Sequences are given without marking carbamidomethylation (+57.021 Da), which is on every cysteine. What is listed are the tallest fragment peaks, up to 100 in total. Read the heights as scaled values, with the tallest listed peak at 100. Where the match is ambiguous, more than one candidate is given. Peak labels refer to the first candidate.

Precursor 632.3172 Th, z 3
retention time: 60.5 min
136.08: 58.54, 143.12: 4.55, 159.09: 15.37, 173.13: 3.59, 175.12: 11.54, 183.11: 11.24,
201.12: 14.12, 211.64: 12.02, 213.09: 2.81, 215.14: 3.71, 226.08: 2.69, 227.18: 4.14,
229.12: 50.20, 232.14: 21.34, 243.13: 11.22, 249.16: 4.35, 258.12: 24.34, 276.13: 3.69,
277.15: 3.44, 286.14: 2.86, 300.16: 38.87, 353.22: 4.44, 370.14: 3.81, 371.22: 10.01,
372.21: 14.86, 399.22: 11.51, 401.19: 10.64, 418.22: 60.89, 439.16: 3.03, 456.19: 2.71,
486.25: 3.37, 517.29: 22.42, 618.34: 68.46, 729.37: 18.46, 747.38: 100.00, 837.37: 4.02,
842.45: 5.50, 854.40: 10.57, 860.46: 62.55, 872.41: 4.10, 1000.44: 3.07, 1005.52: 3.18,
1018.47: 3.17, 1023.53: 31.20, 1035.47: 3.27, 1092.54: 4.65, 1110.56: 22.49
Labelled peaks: y1 (175.12), y2 (232.14), y3 (418.22), y4 (517.29), y5 (618.34), y6 (747.38), y7 (860.46), y8 (1023.53), y9 (1110.56), b2 (229.12), b3 (300.16), b4 (399.22), b5 (486.25), b9 (872.41), b10 (1035.47), y3-NH3 (401.19), y6-H2O (729.37), y7-H2O (842.45), y8-H2O (1005.52), y9-H2O (1092.54), b9-H2O (854.40), a2 (201.12), imm. Y (136.08), imm. W (159.09)
Likeliest peptide: LDAVSGNQSYIETVWGR [0.99]
Modifications: none | Formula: C83H127N23O28 | Calculated mass: 1893.9221 Da | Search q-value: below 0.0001 | Source protein: Cell cycle response regulator CtrA (ctrA, Q9ZHS1) | Protein positions: 201-217 | Order not fixed by the main ion series: L1-D2, G6-Q8

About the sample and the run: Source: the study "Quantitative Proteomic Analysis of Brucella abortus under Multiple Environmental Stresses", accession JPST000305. The sample material stems from Brucella abortus. Recorded for this sample: strain: 104-M; material: cells. The peptides come from proteins digested with trypsin. The peptides were measured on Q Exactive.